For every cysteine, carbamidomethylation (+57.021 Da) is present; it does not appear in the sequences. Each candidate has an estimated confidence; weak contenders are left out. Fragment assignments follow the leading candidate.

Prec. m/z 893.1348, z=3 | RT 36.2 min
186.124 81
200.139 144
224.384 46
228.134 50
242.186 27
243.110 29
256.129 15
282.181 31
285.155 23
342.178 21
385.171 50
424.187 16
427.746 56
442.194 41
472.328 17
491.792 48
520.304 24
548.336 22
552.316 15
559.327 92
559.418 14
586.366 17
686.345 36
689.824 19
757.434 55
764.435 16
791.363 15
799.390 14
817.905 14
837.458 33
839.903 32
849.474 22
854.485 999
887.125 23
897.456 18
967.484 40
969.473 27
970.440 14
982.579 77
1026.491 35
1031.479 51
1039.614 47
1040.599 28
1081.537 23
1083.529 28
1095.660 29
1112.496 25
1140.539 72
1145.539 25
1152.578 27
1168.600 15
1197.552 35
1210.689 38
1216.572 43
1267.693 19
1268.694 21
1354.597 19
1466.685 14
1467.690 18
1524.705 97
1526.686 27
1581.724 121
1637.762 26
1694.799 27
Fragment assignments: none made
Peptide candidates: none found

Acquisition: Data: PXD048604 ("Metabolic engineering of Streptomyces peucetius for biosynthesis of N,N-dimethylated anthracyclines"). The sample was taken from Streptomyces peucetius subsp. caesius. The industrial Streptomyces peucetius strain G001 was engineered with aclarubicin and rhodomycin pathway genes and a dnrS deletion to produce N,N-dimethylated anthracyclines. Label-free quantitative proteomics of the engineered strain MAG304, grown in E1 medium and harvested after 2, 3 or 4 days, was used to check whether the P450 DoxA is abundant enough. Proteolytic enzyme: trypsin. Instrument used: Q Exactive HF. Fragmentation used: HCD.